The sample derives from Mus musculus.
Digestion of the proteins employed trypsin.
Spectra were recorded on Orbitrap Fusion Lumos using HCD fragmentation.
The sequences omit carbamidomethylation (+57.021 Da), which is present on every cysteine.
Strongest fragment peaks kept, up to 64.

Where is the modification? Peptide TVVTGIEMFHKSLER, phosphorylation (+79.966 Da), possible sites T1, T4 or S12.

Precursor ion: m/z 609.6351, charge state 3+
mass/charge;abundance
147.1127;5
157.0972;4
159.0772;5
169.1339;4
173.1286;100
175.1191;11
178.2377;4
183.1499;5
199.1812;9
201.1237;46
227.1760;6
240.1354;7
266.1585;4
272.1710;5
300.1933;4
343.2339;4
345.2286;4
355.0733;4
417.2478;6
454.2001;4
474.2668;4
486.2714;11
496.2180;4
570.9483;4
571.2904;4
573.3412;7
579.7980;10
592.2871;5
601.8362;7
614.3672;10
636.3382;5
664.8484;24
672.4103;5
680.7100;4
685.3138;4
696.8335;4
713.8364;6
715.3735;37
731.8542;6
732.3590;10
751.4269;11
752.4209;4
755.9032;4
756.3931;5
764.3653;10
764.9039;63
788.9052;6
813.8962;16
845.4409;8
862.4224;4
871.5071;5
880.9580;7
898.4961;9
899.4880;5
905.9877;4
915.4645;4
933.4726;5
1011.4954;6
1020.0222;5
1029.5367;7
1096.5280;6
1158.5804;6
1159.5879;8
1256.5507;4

Fits S12, not T4: y(10)++ at 685.3138, y(11)++ at 713.8364 and y(9) at 1256.5507. Fits S12, not T1: b(2) at 201.1237, y(12)++ at 764.3653 and y(13)++ at 813.8962. It is on S12, making the peptide TVVTGIEMFHKS(+79.97)LER.

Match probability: 99%
Matched peaks: 159.0772 -> internal-TG, 173.1286 -> a(2), 175.1191 -> y(1), 201.1237 -> b(2), 300.1933 -> b(3), 417.2478 -> y(3), 486.2714 -> y(4)-H3PO4, 579.7980 -> y(9)-H3PO4++, 614.3672 -> y(5)-H3PO4, 636.3382 -> y(10)-H3PO4++, 664.8484 -> y(11)-H3PO4++, 685.3138 -> y(10)++, 696.8335 -> b(12)-H2O++, 713.8364 -> y(11)++, 715.3735 -> y(12)-H3PO4++, 751.4269 -> y(6)-H3PO4, 764.3653 -> y(12)++, 764.9039 -> y(13)-H3PO4++, 813.8962 -> y(13)++, 898.4961 -> y(7)-H3PO4, 1029.5367 -> y(8)-H3PO4, 1158.5804 -> y(9)-H3PO4, 1159.5879 -> y(9)-H3PO4 iso1, 1256.5507 -> y(9)